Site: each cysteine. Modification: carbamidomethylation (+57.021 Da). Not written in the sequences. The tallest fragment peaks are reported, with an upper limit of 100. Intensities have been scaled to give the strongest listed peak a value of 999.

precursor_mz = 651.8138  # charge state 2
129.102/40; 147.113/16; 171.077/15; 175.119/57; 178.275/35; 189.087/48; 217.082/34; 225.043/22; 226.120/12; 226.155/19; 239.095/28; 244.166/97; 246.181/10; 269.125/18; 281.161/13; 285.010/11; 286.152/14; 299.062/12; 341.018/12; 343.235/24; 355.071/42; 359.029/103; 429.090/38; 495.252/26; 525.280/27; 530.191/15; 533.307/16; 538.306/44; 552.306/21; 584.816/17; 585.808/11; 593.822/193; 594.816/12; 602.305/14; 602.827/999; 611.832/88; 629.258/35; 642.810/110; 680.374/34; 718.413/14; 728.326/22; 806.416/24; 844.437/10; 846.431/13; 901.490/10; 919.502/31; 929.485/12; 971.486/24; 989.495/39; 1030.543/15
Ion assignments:
175.119,y1 +R
533.307,y5
680.374,y6 +F
286.152,b2 +ER
806.416,y8-98
919.502,y9-98
538.306,y10-98^2+
269.125,b2-17
525.280,b5-98
929.485,b9-98
1030.543,b10-98
602.827,prec-98^2+
642.810,prec-18^2+
Proposed sequence: ERLGS[+79.9663]FGSITR, very high
Formula: C52H88N17O20P | Calculated mass: 1301.6129 Da | Explained intensity: 54% | Cleavages seen: 4 of 10 | Order taken from the database: E1-R2, L3-S5, G7-T10

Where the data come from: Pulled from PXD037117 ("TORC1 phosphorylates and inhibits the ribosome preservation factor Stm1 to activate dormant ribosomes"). The study's record names Saccharomyces cerevisiae and Homo sapiens. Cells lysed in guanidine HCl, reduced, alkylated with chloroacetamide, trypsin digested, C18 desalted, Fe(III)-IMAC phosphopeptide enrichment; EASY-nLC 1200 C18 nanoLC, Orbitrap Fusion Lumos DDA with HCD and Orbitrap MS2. Sample conditions: extract: phosphopeptides (Fe(III)-IMAC enrichment). The mass spectrometer used for acquisition was Orbitrap Fusion Lumos.